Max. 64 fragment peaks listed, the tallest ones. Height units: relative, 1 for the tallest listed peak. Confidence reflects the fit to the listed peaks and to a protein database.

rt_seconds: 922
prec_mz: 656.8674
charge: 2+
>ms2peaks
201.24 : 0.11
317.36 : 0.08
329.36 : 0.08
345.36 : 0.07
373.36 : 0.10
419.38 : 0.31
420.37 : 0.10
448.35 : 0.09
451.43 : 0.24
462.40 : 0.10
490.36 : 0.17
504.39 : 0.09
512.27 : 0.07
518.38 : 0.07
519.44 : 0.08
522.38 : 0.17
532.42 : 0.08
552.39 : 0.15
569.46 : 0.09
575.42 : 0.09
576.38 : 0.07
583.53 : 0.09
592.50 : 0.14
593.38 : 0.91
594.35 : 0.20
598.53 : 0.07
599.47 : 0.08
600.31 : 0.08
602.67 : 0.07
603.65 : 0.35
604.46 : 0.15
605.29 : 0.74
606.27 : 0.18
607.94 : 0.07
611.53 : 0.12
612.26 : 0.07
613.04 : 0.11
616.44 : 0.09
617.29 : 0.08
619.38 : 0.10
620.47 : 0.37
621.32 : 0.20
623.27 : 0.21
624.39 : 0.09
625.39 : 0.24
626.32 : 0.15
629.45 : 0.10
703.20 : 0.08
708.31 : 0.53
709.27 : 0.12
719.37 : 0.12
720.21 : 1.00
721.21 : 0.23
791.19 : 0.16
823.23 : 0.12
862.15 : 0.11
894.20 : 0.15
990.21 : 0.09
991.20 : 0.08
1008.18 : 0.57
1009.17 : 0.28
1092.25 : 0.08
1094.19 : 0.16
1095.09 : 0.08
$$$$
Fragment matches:
451.43 y(1) +K[iTRAQ8plex]
522.38 y(2) +A
593.38 y(3) +A
708.31 y(4) +N[Deamidated]
823.23 y(5) +D
419.38 b(1) +[iTRAQ8plex]-N
490.36 b(2) +A
605.29 b(3) +D
720.21 b(4) +N[Deamidated]
791.19 b(5) +A
504.39 y(2)-H2O
575.42 y(3)-H2O
703.20 b(4)-NH3
462.40 a(2)
420.37 b(1) 13C
594.35 y(3) 13C
606.27 b(3) 13C
709.27 y(4) 13C
721.21 b(4) 13C
Plausible peptides:
1. [iTRAQ8plex]-NADN[Deamidated]AAK[iTRAQ8plex] 0.99
PTMs: an iTRAQ 8-plex tag on the N-terminus, deamidation on N4 and an iTRAQ 8-plex tag on K7 | Calculated mass: 1311.7244 Da | Mass error: -3.2 ppm | Cleavages seen: 6 of 6 | Precursor neutral mass: 1311.720 Da | Residues whose order the peaks leave open: none

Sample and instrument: The sample is from Rattus rattus. Sample details: material: INS-1E insulinoma cells; strain: INS-1E. Peptides were generated by digestion with trypsin. The measurements used LTQ Orbitrap Velos as the mass spectrometer and CID for fragmentation. MS2 resolution: low (0.5 m/z tolerance).